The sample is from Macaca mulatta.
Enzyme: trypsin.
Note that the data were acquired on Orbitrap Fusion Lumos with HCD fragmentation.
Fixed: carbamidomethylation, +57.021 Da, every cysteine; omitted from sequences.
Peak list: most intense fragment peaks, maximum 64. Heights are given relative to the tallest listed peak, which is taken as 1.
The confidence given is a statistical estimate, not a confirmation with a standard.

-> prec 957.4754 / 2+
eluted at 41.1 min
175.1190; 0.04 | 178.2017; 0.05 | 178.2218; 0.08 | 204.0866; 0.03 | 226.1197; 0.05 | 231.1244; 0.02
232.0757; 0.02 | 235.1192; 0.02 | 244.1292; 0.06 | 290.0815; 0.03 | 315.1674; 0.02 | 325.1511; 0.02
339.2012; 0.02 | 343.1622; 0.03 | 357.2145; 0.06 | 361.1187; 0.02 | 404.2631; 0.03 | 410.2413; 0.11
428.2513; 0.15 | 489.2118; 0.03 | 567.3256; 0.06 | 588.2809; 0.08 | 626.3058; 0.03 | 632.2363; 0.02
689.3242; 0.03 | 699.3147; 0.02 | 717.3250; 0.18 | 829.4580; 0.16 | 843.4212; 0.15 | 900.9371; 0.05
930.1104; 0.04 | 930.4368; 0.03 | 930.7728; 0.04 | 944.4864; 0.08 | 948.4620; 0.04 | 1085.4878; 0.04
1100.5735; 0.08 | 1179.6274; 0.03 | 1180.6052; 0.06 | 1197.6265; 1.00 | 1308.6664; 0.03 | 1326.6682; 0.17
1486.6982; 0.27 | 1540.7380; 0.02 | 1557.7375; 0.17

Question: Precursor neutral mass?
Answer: Taking the proton mass 1.00728 off the m/z and then multiplying by 2 gives 1912.936 Da.

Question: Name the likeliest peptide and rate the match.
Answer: LDKACEPGVDYVYKTR
Posterior probability: 0.99

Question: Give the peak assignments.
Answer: 175.12 [y1], 404.26 [y3], 567.33 [y4], 829.46 [y6], 944.49 [y7], 1100.57 [y9], 1197.63 [y10], 1326.67 [y11], 1486.70 [y12], 1557.74 [y13], 843.42 [y14++], 900.94 [y15++], 357.21 [b3], 428.25 [b4], 588.28 [b5], 717.33 [b6], 1085.49 [b10], 1179.63 [y10-H2O], 1180.61 [y10-NH3], 1308.67 [y11-H2O], 339.20 [b3-H2O], 410.24 [b4-H2O], 699.31 [b6-H2O], 948.46 [parent-H2O++], 232.08 [internal AC], 244.13 [internal DK], 290.08 [internal CE], 315.17 [internal DKA], 361.12 [internal ACE], 489.21 [internal KACE]

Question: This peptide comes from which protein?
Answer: Complement C3 (C3, Q2UVX4, Bos taurus), residues 1531 to 1546; number of other genes with the same peptide: 2.